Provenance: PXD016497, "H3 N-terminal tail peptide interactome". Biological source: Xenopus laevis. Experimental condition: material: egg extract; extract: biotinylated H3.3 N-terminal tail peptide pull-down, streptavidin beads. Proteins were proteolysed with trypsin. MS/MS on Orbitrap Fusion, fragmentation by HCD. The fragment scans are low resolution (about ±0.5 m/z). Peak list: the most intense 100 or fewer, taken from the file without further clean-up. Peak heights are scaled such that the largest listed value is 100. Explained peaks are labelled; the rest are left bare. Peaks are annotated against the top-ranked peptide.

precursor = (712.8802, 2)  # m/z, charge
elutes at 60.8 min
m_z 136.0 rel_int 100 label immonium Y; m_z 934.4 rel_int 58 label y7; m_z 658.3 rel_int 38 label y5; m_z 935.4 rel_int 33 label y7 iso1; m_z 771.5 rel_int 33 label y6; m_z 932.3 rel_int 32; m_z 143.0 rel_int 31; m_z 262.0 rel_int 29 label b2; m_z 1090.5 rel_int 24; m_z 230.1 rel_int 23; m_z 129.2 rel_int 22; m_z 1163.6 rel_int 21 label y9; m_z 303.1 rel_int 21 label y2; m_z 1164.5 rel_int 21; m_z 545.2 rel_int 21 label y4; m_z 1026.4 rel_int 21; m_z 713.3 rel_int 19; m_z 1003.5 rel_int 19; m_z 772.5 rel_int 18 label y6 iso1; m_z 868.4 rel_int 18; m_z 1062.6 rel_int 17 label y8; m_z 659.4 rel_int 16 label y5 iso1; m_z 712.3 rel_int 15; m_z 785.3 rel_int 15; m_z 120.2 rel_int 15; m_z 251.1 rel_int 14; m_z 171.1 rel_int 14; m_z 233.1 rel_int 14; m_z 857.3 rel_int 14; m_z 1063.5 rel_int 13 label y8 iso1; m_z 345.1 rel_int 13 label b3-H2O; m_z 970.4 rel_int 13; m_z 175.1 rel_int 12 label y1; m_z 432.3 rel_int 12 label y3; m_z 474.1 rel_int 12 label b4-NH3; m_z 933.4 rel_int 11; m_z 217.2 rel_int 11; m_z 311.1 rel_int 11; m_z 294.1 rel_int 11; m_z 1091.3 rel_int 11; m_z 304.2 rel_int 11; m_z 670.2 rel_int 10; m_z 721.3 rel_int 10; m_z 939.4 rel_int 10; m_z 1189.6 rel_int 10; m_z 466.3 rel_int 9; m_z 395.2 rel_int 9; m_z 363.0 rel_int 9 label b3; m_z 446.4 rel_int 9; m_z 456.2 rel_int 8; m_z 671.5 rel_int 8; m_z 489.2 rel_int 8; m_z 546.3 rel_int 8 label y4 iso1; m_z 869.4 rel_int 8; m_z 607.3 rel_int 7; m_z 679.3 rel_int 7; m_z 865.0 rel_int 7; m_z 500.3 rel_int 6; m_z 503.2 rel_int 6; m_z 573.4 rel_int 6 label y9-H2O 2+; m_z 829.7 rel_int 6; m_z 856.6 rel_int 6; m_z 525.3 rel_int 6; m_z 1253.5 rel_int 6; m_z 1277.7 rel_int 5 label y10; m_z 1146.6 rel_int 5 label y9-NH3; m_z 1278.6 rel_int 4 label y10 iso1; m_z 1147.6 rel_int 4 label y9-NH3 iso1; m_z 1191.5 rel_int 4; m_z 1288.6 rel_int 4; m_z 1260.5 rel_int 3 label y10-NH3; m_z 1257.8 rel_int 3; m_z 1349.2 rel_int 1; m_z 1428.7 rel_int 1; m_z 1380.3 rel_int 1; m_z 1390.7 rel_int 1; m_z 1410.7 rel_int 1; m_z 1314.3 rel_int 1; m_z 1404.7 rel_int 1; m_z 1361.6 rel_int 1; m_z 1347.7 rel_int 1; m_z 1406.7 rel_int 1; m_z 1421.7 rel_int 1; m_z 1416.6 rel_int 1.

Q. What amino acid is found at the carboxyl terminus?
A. R (arginine).

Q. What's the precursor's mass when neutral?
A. Take the m/z, subtract 1.00728, multiply what remains by 2, and you get 1423.746 Da.

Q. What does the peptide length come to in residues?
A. Length: 11 residues.

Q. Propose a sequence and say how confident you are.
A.
1) FNTQYILLEQR: 0.99

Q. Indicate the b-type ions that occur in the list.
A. b2 and b3.

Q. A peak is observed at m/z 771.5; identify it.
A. At m/z 771.5 the ion is y6, which denotes the last 6 residues (ILLEQR), charge 1+.

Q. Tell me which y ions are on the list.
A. y1, y2, y3, y4, y5, y6, y7, y8, y9 and y10.